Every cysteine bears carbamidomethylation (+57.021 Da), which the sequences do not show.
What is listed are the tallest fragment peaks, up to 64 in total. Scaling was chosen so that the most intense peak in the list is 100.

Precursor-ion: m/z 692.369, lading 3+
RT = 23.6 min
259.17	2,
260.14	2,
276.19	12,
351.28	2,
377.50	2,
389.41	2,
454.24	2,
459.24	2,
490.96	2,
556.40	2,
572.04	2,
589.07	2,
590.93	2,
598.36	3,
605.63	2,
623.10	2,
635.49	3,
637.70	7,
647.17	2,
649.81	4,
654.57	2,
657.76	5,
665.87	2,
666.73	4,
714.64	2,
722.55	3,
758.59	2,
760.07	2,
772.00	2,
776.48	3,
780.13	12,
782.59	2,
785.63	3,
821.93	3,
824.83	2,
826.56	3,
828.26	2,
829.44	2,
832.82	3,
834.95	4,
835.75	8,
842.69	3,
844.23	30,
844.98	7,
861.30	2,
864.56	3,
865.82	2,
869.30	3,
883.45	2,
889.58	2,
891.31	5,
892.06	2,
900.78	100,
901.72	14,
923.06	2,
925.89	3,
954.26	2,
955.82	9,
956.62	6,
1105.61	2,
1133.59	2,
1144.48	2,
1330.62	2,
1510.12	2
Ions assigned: 556.40 y(4) | 785.63 y(6) | 665.87 y(11)²⁺ | 722.55 y(12)²⁺ | 780.13 y(13)²⁺ | 844.23 y(14)²⁺ | 900.78 y(15)²⁺ | 276.19 b(2) | 955.82 y(16)-H2O²⁺
Match: FQIQDISVETEDNK(+8.01)EK(+8.01)K(+8.01)
Probability: 0.99
Not ruled out: none found
Monoisotopic mass: 2074.0645 Da
Bond coverage: 7 of 16
Precursor neutral mass: 2074.085 Da
Order not shown by the fragments: F1-Q2, S7-E11, D12-N13, K14-K17

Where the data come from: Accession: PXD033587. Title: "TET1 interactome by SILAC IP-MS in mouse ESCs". Taxon: Mus musculus. FLAG immunoprecipitation, SDS elution, SDS-PAGE with 5-7 gel slices per lane, trypsin digestion; nano reverse-phase C18 LC, LTQ-Orbitrap Velos with CID; SILAC light versus heavy (Lys6 or Lys8/Arg10) label swap. Experimental condition: material: embryonic stem cells; silac mix: empty vector IP (light) vs Tet1 FLAG IP (heavy). Protease: trypsin. Which instrument and fragmentation? LTQ Orbitrap Velos and CID. The fragment scans are low resolution (about ±0.5 m/z).